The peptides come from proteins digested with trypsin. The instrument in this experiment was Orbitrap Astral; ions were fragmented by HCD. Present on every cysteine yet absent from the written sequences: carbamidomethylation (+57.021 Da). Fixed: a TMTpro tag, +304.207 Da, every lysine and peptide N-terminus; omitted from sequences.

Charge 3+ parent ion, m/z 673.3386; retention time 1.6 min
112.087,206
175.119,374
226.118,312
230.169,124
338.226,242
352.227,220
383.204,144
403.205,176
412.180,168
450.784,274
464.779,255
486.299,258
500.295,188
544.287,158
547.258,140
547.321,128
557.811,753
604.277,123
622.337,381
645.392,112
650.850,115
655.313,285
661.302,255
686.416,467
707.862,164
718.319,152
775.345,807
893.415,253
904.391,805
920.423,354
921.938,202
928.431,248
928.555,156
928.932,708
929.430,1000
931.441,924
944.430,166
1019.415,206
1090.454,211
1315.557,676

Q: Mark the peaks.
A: 175.12 y1, 403.21 y5, 547.26 y7, 604.28 y8, 661.30 y9, 718.32 y10, 775.35 y11, 904.39 y12, 1019.42 y13, 1090.45 y14, 1315.56 y16, 352.23 b3^2, 928.56 b5, 464.78 b5^2, 500.30 b6^2, 557.81 b7^2, 622.34 b8^2, 650.85 b9^2, 707.86 b11^2, 686.42 b3-NH3, 226.12 int. PQ, 412.18 int. PQAD, 112.09 immonium R-NH3

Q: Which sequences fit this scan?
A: RLEPQADEGGGGGSGGGGR, probability 99%

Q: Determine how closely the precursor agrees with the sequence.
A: Error +2.1 ppm vs. calculated m/z 673.3372.

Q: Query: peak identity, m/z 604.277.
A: m/z 604.277 is assigned as y8, that is, the last 8 residues (GGSGGGGR), charge 1+.